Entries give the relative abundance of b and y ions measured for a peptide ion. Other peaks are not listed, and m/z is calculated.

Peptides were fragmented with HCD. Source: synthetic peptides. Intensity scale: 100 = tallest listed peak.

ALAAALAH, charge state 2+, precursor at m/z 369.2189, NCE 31
m/z = 156.077; int = 100; ion = y1
m/z = 185.128; int = 44; ion = b2
m/z = 227.114; int = 57; ion = y2
m/z = 256.166; int = 20; ion = b3
m/z = 327.203; int = 18; ion = b4
m/z = 340.198; int = 14; ion = y3
m/z = 398.240; int = 6; ion = b5
m/z = 411.235; int = 16; ion = y4
m/z = 482.272; int = 16; ion = y5
m/z = 553.309; int = 31; ion = y6

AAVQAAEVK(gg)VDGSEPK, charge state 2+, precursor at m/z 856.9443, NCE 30
m/z = 143.081; int = 11; ion = b2
m/z = 147.113; int = 6; ion = y1
m/z = 242.150; int = 32; ion = b3
m/z = 244.166; int = 75; ion = y2
m/z = 370.208; int = 35; ion = b4
m/z = 441.246; int = 33; ion = b5
m/z = 512.283; int = 17; ion = b6
m/z = 517.262; int = 58; ion = y5
m/z = 632.289; int = 50; ion = y6
m/z = 636.825; int = 13; ion = y11++
m/z = 641.325; int = 33; ion = b7
m/z = 672.344; int = 12; ion = y12++
m/z = 731.357; int = 54; ion = y7
m/z = 736.373; int = 18; ion = y13++
m/z = 740.394; int = 16; ion = b8
m/z = 785.907; int = 20; ion = y14++
m/z = 821.426; int = 10; ion = y15++
m/z = 973.495; int = 94; ion = y8
m/z = 1072.563; int = 57; ion = y9
m/z = 1201.606; int = 76; ion = y10
m/z = 1272.643; int = 100; ion = y11
m/z = 1343.680; int = 90; ion = y12
m/z = 1471.739; int = 26; ion = y13

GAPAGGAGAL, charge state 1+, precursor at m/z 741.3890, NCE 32
m/z = 129.066; int = 2; ion = b2
m/z = 132.102; int = 3; ion = y1
m/z = 203.139; int = 3; ion = y2
m/z = 226.119; int = 26; ion = b3
m/z = 260.160; int = 5; ion = y3
m/z = 297.156; int = 7; ion = b4
m/z = 331.198; int = 3; ion = y4
m/z = 354.177; int = 47; ion = b5
m/z = 388.219; int = 4; ion = y5
m/z = 411.199; int = 39; ion = b6
m/z = 445.241; int = 13; ion = y6
m/z = 482.236; int = 60; ion = b7
m/z = 516.278; int = 4; ion = y7
m/z = 539.257; int = 18; ion = b8
m/z = 610.294; int = 18; ion = b9
m/z = 613.330; int = 100; ion = y8
m/z = 684.367; int = 2; ion = y9

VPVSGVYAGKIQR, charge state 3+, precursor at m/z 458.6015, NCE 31
m/z = 175.119; int = 6; ion = y1
m/z = 197.128; int = 26; ion = b2
m/z = 272.682; int = 2; ion = y4++
m/z = 301.193; int = 5; ion = y5++
m/z = 303.178; int = 7; ion = y2
m/z = 336.711; int = 7; ion = y6++
m/z = 416.262; int = 18; ion = y3
m/z = 418.243; int = 25; ion = y7++
m/z = 440.250; int = 10; ion = b5
m/z = 467.777; int = 6; ion = y8++
m/z = 496.288; int = 14; ion = y9++
m/z = 539.804; int = 100; ion = y10++
m/z = 544.357; int = 7; ion = y4
m/z = 589.338; int = 35; ion = y11++
m/z = 601.378; int = 42; ion = y5
m/z = 637.864; int = 12; ion = y12++
m/z = 672.415; int = 37; ion = y6
m/z = 835.478; int = 46; ion = y7
m/z = 934.547; int = 3; ion = y8
m/z = 991.568; int = 8; ion = y9
m/z = 1078.600; int = 18; ion = y10
m/z = 1177.669; int = 2; ion = y11

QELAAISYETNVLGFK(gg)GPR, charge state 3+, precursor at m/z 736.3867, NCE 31
m/z = 175.119; int = 5; ion = y1
m/z = 258.108; int = 16; ion = b2
m/z = 272.172; int = 5; ion = y2
m/z = 329.193; int = 28; ion = y3
m/z = 371.193; int = 11; ion = b3
m/z = 442.230; int = 4; ion = b4
m/z = 444.756; int = 13; ion = y7++
m/z = 513.267; int = 7; ion = b5
m/z = 571.331; int = 14; ion = y4
m/z = 626.351; int = 14; ion = b6
m/z = 666.357; int = 7; ion = y11++
m/z = 718.399; int = 18; ion = y5
m/z = 747.889; int = 6; ion = y12++
m/z = 775.421; int = 100; ion = y6
m/z = 791.405; int = 10; ion = y13++
m/z = 847.947; int = 8; ion = y14++
m/z = 883.465; int = 6; ion = y15++
m/z = 888.505; int = 96; ion = y7
m/z = 987.573; int = 15; ion = y8
m/z = 1101.616; int = 10; ion = y9

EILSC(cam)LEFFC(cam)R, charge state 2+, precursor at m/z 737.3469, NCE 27
m/z = 175.119; int = 7; ion = y1
m/z = 243.134; int = 62; ion = b2
m/z = 335.150; int = 17; ion = y2
m/z = 356.218; int = 13; ion = b3
m/z = 443.250; int = 4; ion = b4
m/z = 482.218; int = 27; ion = y3
m/z = 516.226; int = 16; ion = y7++
m/z = 559.742; int = 9; ion = y8++
m/z = 603.281; int = 8; ion = b5
m/z = 616.284; int = 17; ion = y9++
m/z = 629.286; int = 41; ion = y4
m/z = 716.365; int = 2; ion = b6
m/z = 758.329; int = 60; ion = y5
m/z = 845.407; int = 2; ion = b7
m/z = 871.413; int = 50; ion = y6
m/z = 1031.444; int = 49; ion = y7
m/z = 1118.476; int = 100; ion = y8
m/z = 1231.560; int = 57; ion = y9

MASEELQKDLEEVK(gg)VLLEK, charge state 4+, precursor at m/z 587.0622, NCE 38
m/z = 147.113; int = 52; ion = y1
m/z = 203.085; int = 34; ion = b2
m/z = 276.155; int = 51; ion = y2
m/z = 290.117; int = 7; ion = b3
m/z = 389.239; int = 73; ion = y3
m/z = 419.159; int = 3; ion = b4
m/z = 422.269; int = 11; ion = y6++
m/z = 471.803; int = 10; ion = y7++
m/z = 502.324; int = 81; ion = y4
m/z = 516.737; int = 10; ion = b9++
m/z = 548.202; int = 7; ion = b5
m/z = 601.392; int = 100; ion = y5
m/z = 615.308; int = 18; ion = b15+++
m/z = 637.800; int = 3; ion = b11++
m/z = 778.948; int = 17; ion = y12++
m/z = 789.345; int = 4; ion = b7
m/z = 842.978; int = 7; ion = y13++
m/z = 843.530; int = 68; ion = y6
m/z = 899.520; int = 11; ion = y14++
m/z = 942.598; int = 20; ion = y7
m/z = 964.041; int = 10; ion = y15++
m/z = 1028.562; int = 4; ion = y16++
m/z = 1032.467; int = 13; ion = b9
m/z = 1071.641; int = 20; ion = y8
m/z = 1145.551; int = 7; ion = b10
m/z = 1200.683; int = 9; ion = y9
m/z = 1274.593; int = 5; ion = b11
m/z = 1313.767; int = 4; ion = y10
m/z = 1403.636; int = 4; ion = b12
m/z = 1428.794; int = 8; ion = y11